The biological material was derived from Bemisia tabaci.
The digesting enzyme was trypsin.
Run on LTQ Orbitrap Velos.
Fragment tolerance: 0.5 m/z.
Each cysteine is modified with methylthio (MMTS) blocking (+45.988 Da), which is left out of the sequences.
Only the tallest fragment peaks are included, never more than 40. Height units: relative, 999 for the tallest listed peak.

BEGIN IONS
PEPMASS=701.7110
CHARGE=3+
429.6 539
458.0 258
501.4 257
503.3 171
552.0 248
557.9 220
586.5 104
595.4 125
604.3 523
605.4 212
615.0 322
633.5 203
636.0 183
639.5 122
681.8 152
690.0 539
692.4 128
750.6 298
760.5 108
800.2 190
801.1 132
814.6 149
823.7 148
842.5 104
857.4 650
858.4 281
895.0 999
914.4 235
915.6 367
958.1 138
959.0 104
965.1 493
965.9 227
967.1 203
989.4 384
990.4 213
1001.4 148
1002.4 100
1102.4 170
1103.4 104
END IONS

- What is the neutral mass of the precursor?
  That works out to 2102.111 Da: (m/z − 1.00728) × 3.

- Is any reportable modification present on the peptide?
  Negative.

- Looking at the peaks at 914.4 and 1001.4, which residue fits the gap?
  With a residue mass of 87.0, serine (S) matches the gap of 87.0.

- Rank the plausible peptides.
  AVSSINNFGVISGPGVTTQVR
Reliability: 0.99

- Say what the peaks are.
  458.0	b5 or y9^2+
501.4	y10^2+
503.3	y4
552.0	b11^2+
557.9	y11^2+
595.4	b12^2+
604.3	y5
605.4	y5 13C
615.0	b13-H2O^2+
636.0	y13^2+
750.6	b16^2+
760.5	y7
823.7	y16^2+
842.5	b18-H2O^2+
857.4	y8
858.4	y8 13C
914.4	y9
915.6	b19^2+
965.1	b20^2+
989.4	b10
990.4	b10 13C
1001.4	y10
1002.4	y10 13C
1102.4	b11
1103.4	b11 13C

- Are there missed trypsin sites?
  No.